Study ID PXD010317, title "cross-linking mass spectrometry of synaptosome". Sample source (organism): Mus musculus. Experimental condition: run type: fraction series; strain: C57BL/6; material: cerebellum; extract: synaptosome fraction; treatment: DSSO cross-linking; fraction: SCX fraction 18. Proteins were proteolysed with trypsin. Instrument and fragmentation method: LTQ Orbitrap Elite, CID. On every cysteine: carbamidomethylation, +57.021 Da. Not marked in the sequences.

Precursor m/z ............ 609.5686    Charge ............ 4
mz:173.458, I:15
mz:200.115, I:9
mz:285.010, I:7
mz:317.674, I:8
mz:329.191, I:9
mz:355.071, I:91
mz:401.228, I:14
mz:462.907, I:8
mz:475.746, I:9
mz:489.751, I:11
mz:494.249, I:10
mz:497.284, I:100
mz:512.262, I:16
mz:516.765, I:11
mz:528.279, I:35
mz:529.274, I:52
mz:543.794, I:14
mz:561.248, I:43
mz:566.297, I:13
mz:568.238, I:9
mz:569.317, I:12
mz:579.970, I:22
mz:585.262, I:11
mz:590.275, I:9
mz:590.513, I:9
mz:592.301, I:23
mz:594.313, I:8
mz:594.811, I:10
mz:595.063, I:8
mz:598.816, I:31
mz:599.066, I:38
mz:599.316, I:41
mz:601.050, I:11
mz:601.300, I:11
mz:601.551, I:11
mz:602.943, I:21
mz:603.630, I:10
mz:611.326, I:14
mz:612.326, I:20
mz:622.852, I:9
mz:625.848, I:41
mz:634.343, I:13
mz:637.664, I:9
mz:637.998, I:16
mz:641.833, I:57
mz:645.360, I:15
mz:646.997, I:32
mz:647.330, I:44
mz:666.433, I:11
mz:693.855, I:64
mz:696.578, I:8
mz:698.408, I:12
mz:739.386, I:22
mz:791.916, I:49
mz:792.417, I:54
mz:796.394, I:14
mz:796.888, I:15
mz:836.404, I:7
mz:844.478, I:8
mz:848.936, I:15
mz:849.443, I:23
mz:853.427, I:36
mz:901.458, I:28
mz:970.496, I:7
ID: (+43.01)-RPAGSVQNPVYHNQPLHPAPGR
Probability: 45%
Ions assigned:
ion	m/z
y3	329.191
y5	497.284
y6	634.343
y6^2	317.674
y8	844.478
y10^2	543.794
y11^2	612.326
y12^2	693.855
y12^3	462.907
y14^2	791.916
y14^3	528.279
y15^2	848.936
y15^3	566.297
b1	200.115
b5	512.262
b6	611.326
b7	739.386
b8	853.427
b9^2	475.746
b14^2	796.394
b16^2	901.458
b16^3	601.300
b17^3	646.997
b5-H2O	494.249
b8-NH3	836.404
b10-NH3^2	516.765
b17^3 isotope	647.330
y14^2 isotope	792.417
b14^2 isotope	796.888
y15^2 isotope	849.443